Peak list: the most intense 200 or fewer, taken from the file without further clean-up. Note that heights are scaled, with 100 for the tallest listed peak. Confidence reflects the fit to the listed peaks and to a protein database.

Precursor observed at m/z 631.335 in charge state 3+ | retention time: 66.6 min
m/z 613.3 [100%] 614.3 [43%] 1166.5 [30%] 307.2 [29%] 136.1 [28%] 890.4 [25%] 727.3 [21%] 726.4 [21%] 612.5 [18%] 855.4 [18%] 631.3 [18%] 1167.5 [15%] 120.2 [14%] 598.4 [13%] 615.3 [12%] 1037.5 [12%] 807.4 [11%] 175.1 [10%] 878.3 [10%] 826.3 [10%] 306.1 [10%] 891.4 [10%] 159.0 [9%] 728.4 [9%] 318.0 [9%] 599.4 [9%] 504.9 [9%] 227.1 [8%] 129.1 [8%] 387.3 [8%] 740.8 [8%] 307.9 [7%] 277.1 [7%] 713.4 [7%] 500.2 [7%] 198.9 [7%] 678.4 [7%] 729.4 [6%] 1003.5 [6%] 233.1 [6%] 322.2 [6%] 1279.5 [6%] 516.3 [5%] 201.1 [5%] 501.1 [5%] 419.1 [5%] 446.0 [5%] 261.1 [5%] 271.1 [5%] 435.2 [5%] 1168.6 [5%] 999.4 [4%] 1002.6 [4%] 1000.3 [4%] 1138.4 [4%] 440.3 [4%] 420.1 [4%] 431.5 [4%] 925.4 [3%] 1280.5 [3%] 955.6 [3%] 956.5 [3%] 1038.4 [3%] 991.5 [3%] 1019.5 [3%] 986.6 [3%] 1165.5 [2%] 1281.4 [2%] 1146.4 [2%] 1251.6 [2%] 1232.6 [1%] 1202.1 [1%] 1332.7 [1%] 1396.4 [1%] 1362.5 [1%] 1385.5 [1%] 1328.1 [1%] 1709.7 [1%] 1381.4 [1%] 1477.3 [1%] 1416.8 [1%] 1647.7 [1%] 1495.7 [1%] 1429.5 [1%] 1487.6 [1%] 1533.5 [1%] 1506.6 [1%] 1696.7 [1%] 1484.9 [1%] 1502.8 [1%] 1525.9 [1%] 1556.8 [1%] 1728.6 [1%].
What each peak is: y1 +R (175.1) | y3 +LV (387.3) | y4 +E (516.3) | y5 +P (613.3) | y5(2+) (307.2) | y6 +L (726.4) | y7 +E (855.4) | y8 +F (1002.6) | y9 +Y (1165.5) | y13(2+) (826.3) | b5 (598.4) | b6 +E (727.3) | b7 +Y (890.4) | b7(2+) (446.0) | b8 +F (1037.5) | b9 +E (1166.5) | b10 +L (1279.5) | b8-H2O (1019.5) | immonium F (120.2) | immonium Y (136.1) | y5 13C (614.3) | b6 13C (728.4) | b7 13C (891.4) | b8 13C (1038.4) | b9 13C (1167.5) | b10 13C (1280.5)
Best candidate: LQREAEYFELPELVR
Estimated confidence: very strong, 99%
Mods: none; Chemical formula: C86H134N22O26; Monoisotopic mass: 1890.9840 Da; Bond coverage: 10 of 14; Source protein: BTB/POZ domain-containing protein KCTD12 (Kctd12, Q6WVG3); Residues: 113-127; Species: Mus musculus; Neutral mass: 1890.983 Da

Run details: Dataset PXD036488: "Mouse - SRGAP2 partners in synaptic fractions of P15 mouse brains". The sample under study is from Mus musculus. Digestion of the proteins employed trypsin. Instrument: Orbitrap Fusion; fragmentation: HCD. Fragment tolerance: 0.5 m/z.